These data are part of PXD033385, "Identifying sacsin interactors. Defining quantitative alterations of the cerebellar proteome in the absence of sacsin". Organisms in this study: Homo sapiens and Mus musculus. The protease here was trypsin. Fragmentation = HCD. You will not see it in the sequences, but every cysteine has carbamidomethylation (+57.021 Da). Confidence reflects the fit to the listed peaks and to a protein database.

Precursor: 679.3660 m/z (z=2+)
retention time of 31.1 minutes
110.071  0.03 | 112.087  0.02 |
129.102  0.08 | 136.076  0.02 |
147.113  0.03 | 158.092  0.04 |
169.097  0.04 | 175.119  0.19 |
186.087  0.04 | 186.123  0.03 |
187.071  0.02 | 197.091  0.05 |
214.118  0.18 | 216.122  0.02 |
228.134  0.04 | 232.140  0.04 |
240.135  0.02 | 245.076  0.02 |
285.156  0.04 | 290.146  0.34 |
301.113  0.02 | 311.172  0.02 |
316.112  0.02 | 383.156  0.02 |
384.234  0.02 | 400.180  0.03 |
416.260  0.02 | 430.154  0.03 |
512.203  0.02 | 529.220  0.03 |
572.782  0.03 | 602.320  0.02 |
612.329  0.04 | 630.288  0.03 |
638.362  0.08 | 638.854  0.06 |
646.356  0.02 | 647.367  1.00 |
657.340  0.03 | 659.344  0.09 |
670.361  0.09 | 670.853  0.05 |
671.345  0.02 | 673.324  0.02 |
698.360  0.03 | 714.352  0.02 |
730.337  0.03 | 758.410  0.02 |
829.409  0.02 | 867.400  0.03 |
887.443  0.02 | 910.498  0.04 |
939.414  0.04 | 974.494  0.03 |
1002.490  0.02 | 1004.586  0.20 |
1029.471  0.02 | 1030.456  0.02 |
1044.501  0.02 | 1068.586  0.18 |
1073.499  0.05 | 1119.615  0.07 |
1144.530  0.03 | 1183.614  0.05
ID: QVRPM[+15.9949]LLVDDR
Estimated probability: 0.90
Other candidates: nothing close
Modified residues: oxidation on M5
Mass error: -0.7 ppm
Cleavages seen: 4 of 10
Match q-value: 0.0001
Residues whose order the peaks leave open: Q1-V2, P4-D9
Assigned peaks:
647.367 → p-CH4SO^2
290.146 → y2
1004.586 → b9-CH4SO
175.119 → y1
1068.586 → b9
670.361 → p-H2O^2
1119.615 → b10-CH4SO
670.853 → p-NH3^2
1183.614 → b10
910.498 → y8-CH4SO
158.092 → y1-NH3
228.134 → b2
974.494 → y8
384.234 → b3
112.087 → Imm-R-NH3